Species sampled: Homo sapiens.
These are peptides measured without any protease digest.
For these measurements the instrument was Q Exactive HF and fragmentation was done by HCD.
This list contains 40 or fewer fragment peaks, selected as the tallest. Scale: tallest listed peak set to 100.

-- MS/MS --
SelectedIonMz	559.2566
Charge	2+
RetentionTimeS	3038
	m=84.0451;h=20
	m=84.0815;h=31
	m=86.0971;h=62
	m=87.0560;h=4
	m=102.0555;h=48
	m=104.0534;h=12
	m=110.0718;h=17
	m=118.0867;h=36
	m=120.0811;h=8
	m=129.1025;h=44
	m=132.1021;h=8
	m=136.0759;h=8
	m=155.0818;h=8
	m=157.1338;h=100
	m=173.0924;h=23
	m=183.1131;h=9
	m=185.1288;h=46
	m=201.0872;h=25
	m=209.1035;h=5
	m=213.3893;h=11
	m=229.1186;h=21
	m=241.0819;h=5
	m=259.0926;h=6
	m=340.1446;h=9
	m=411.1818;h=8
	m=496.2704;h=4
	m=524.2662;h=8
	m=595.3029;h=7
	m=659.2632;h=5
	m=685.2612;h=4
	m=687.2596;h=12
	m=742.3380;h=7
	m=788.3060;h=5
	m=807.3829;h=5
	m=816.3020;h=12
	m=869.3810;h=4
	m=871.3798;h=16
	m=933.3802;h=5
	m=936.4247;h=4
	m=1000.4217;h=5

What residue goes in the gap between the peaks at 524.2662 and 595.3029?
The residue mass of alanine (A) is 71.0371, which matches the gap of 71.0367.

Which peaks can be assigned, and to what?
118.0867 (y1 +V); 933.3802 (y8); 185.1288 (b2 +AL); 524.2662 (b5 +MAH); 595.3029 (b6 +A); 742.3380 (b7 +M[Oxidation]); 871.3798 (b8 +E); 1000.4217 (b9 +E); 229.1186 (y2-18); 869.3810 (y8-64); 807.3829 (b8-64); 936.4247 (b9-64); 157.1338 (a2); 496.2704 (a5); 209.1035 (internal AH); 241.0819 (internal EE-18); 259.0926 (internal EE); 340.1446 (internal MAH); 411.1818 (internal MAHA); 84.0451 (Imm-E-18); 86.0971 (Imm-L/I); 102.0555 (Imm-E); 104.0534 (Imm-M); 110.0718 (Imm-H)

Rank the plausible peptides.
1) ALMAHAM[Oxidation]EEV (high)

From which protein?
KH domain-containing, RNA-binding, signal transduction-associated protein 1 (KHDRBS1, Q07666), residues 242 to 251.